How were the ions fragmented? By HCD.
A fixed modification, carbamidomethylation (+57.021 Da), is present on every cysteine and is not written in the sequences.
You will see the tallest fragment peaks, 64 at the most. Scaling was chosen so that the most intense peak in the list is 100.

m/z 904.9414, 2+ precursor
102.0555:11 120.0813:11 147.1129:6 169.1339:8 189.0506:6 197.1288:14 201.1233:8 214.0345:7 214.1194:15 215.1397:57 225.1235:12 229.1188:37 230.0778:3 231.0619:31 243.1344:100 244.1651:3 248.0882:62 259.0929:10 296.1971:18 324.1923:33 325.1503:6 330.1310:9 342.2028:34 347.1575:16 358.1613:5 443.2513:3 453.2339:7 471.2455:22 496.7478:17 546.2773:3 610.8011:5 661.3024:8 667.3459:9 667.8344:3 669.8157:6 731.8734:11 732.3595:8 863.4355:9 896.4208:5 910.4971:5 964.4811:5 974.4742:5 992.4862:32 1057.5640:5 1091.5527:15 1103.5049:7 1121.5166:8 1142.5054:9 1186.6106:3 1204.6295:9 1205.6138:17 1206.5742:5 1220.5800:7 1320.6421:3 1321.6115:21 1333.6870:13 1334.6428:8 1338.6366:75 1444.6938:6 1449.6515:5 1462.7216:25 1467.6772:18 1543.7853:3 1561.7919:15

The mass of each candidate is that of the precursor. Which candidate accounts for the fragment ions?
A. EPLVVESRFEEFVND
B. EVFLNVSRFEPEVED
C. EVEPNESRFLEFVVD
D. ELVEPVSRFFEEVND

D, which is ELVEPVSRFFEEVND. Matched b and y ions stand at 9 for A, 2 for B, 2 for C and 17 for D.

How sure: 0.99
Ions assigned: b2 = 243.1344; y11 = 1338.6366; y2 = 248.0882; a2 = 215.1397; VE internal = 229.1188; b3 = 342.2028; b3-H2O = 324.1923; y2-NH3 = 231.0619; b12 = 1462.7216; b4 = 471.2455; y11-NH3 = 1321.6115; y12 = 1467.6772; y3 = 347.1575; b13 = 1561.7919; VN internal = 214.1194; PV internal = 197.1288; b11 = 1333.6870; b2-H2O = 225.1235; b12 2+ = 731.8734; a1 = 102.0555; imm. F = 120.0813; EE internal = 259.0929; b11 2+ = 667.3459; y3-NH3 = 330.1310; y9 = 1142.5054; b10 = 1204.6295; VE-CO internal = 201.1233; y11-NH3 2+ = 661.3024; PV-CO internal = 169.1339; b4-H2O = 453.2339; b12-H2O = 1444.6938; y11 2+ = 669.8157; b9 = 1057.5640; EEV internal = 358.1613; b8 = 910.4971; p-NH3 2+ = 896.4208; y12-H2O = 1449.6515; a4 = 443.2513; b10-H2O = 1186.6106; y11-H2O = 1320.6421; y2-H2O = 230.0778; b13-H2O = 1543.7853